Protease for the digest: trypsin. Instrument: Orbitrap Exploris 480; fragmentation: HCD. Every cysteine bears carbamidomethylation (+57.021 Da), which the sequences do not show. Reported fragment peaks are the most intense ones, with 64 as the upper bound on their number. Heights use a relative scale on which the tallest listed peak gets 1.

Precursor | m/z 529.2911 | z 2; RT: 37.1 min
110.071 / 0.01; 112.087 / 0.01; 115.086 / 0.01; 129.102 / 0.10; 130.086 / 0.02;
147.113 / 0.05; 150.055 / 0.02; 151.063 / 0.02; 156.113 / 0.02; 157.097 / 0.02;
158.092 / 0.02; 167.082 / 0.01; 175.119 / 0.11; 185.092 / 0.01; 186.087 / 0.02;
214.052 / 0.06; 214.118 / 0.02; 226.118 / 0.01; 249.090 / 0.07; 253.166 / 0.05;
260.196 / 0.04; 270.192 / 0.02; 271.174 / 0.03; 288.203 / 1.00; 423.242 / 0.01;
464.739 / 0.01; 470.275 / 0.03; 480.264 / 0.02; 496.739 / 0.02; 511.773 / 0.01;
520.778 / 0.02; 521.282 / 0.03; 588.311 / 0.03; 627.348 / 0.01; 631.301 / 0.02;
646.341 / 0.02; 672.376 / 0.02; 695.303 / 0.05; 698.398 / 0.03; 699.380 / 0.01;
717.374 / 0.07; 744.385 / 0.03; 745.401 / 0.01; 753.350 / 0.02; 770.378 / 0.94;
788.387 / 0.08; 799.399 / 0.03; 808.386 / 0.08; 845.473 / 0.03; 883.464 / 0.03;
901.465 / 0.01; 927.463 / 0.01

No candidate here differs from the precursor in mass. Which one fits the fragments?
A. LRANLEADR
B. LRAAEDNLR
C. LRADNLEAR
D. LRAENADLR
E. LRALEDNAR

Chosen: D (LRAENADLR). Count the b and y ions that match: 4 for A, 6 for B, 4 for C, 8 for D and 4 for E.

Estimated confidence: very strong, 98%
Marked peaks: 112.087 (imm. R-NH3) | 158.092 (y1-NH3+) | 175.119 (y1+) | 186.087 (internal-NA) | 253.166 (b2-NH3+) | 270.192 (b2+) | 271.174 (y2-NH3+) | 288.203 (y2+) | 470.275 (b4+) | 520.778 (precursor-NH3++) | 521.282 (precursor-NH3++ isotope) | 588.311 (y5+) | 753.350 (b7-NH3+) | 770.378 (b7+) | 788.387 (y7+) | 883.464 (b8+) | 927.463 (y8-NH3+)